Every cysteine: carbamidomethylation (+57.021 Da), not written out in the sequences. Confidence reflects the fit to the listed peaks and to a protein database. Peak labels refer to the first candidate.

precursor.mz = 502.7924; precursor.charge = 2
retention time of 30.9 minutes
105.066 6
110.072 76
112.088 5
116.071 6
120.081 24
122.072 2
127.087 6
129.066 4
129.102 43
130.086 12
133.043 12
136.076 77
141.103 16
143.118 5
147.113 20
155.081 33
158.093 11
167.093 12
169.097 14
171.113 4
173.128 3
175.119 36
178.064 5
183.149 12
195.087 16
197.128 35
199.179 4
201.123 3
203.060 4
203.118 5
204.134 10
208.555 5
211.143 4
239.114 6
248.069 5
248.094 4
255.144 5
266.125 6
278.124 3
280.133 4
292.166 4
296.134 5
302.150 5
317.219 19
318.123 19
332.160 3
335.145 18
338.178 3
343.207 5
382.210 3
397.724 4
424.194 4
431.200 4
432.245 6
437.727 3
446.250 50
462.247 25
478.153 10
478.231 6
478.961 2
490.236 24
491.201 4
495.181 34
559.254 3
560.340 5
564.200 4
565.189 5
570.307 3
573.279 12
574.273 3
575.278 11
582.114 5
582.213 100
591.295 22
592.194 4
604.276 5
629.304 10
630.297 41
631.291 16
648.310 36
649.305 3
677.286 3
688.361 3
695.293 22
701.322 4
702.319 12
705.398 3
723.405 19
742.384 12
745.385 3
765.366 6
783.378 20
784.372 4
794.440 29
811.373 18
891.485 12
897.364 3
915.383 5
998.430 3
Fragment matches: 147.113 = y1 +K, 204.134 = y2 +G, 317.219 = y3 +L, 432.245 = y4 +D, 560.340 = y5 +K, 723.405 = y6 +Y, 794.440 = y7 +A, 397.724 = y7^2+, 891.485 = y8 +P, 446.250 = y8^2+, 211.143 = b2 +LP, 688.361 = b6, 129.102 = y1-H2O, 130.086 = y1-NH3, 705.398 = y6-H2O, 183.149 = a2, 332.160 = internal PAY, 478.231 = internal AYKD, 575.278 = internal PAYKD, 136.076 = Y immonium
Proposed peptide: LPAYKDLGK
How sure: 99%
Elemental formula: C47H77N11O13
Monoisotopic mass: 1003.5702 Da
Precursor error: +0.0 ppm
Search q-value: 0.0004
Measured neutral mass: 1003.570 Da

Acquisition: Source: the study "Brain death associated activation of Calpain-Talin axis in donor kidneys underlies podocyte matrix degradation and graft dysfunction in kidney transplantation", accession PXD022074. The origin of the sample is Homo sapiens. Sample conditions: run type: fraction series; material: kidney cortex biopsy, pooled; fraction: gel slice 16. Proteins were subjected to digestion with trypsin. MS used: Q Exactive HF.